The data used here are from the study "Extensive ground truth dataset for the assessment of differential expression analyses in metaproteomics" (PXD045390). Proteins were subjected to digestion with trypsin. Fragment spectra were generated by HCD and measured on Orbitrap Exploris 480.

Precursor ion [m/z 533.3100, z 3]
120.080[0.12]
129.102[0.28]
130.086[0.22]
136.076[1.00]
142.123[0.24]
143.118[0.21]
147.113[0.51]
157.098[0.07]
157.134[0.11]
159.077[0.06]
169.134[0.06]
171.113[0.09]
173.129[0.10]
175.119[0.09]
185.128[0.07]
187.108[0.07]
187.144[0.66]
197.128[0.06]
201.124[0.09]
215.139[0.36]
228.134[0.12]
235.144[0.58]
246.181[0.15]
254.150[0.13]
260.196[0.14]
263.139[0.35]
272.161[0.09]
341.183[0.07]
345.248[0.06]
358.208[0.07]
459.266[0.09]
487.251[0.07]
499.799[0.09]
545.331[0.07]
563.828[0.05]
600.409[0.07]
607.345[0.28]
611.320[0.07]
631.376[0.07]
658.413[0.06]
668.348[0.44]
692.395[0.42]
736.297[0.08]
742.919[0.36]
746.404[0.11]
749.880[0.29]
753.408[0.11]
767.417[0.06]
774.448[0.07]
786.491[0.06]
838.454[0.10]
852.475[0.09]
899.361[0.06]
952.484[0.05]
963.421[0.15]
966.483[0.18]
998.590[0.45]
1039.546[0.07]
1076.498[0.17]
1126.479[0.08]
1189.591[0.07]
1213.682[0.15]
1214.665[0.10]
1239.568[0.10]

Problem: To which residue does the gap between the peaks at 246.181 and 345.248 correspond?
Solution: Spacing 99.067 -> valine (V), residue mass 99.068.

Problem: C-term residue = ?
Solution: K (lysine).

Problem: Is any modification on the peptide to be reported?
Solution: None.

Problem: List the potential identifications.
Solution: {"ITGISGAPDKIAEVVK": 0.99}

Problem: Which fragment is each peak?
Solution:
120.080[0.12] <n/a>
129.102[0.28] <y1-H2O>
130.086[0.22] <y1-NH3>
136.076[1.00] <n/a>
142.123[0.24] <n/a>
143.118[0.21] <n/a>
147.113[0.51] <y1>
157.098[0.07] <n/a>
157.134[0.11] <n/a>
159.077[0.06] <n/a>
169.134[0.06] <n/a>
171.113[0.09] <n/a>
173.129[0.10] <y3++>
175.119[0.09] <n/a>
185.128[0.07] <n/a>
187.108[0.07] <n/a>
187.144[0.66] <a2>
197.128[0.06] <b2-H2O>
201.124[0.09] <n/a>
215.139[0.36] <b2>
228.134[0.12] <n/a>
235.144[0.58] <n/a>
246.181[0.15] <y2>
254.150[0.13] <b3-H2O>
260.196[0.14] <n/a>
263.139[0.35] <n/a>
272.161[0.09] <b3>
341.183[0.07] <PDK internal>
345.248[0.06] <y3>
358.208[0.07] <n/a>
459.266[0.09] <n/a>
487.251[0.07] <n/a>
499.799[0.09] <y9++>
545.331[0.07] <y5>
563.828[0.05] <y11++>
600.409[0.07] <n/a>
607.345[0.28] <y12++>
611.320[0.07] <n/a>
631.376[0.07] <n/a>
658.413[0.06] <y6>
668.348[0.44] <n/a>
692.395[0.42] <y14++>
736.297[0.08] <n/a>
742.919[0.36] <y15++>
746.404[0.11] <n/a>
749.880[0.29] <n/a>
753.408[0.11] <n/a>
767.417[0.06] <n/a>
774.448[0.07] <n/a>
786.491[0.06] <n/a>
838.454[0.10] <n/a>
852.475[0.09] <n/a>
899.361[0.06] <n/a>
952.484[0.05] <n/a>
963.421[0.15] <n/a>
966.483[0.18] <n/a>
998.590[0.45] <y9>
1039.546[0.07] <n/a>
1076.498[0.17] <n/a>
1126.479[0.08] <n/a>
1189.591[0.07] <n/a>
1213.682[0.15] <y12>
1214.665[0.10] <n/a>
1239.568[0.10] <n/a>